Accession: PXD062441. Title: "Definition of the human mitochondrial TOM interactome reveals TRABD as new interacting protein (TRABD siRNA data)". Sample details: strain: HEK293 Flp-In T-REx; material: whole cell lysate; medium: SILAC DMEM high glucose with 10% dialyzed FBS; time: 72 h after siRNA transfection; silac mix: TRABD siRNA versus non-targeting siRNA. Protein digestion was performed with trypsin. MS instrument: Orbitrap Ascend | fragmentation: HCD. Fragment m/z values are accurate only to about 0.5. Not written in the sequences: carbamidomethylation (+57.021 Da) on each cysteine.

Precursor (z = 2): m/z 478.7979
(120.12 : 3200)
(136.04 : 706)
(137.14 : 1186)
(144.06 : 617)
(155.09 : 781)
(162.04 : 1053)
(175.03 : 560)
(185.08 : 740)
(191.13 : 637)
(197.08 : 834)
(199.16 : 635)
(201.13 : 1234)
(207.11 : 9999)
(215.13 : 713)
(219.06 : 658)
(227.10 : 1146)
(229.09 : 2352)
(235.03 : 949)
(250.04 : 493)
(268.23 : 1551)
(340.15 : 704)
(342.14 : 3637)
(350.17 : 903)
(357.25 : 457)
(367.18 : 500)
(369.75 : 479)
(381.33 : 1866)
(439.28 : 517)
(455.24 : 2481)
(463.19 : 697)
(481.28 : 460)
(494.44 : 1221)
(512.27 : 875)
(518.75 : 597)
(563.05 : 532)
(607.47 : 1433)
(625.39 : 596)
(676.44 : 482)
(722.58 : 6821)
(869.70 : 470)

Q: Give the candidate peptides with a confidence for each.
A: SFDLLILK[+8.0142] (near certain)

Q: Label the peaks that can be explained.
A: imm F = 120.12; y1-H2O = 137.14; y1 = 155.09; a2 = 207.11; b2 = 235.03; y2 = 268.23; b3 = 350.17; y3 = 381.33; b4 = 463.19; y4 = 494.44; y5 = 607.47; y6 = 722.58; y7 = 869.70

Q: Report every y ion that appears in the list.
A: y1, y2, y3, y4, y5, y6 and y7.

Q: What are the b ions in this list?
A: b2, b3 and b4.

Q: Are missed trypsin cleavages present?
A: There are none.

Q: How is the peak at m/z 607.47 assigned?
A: The identity of the m/z 607.47 peak is y5: the last 5 residues (LLILK), charge 1+.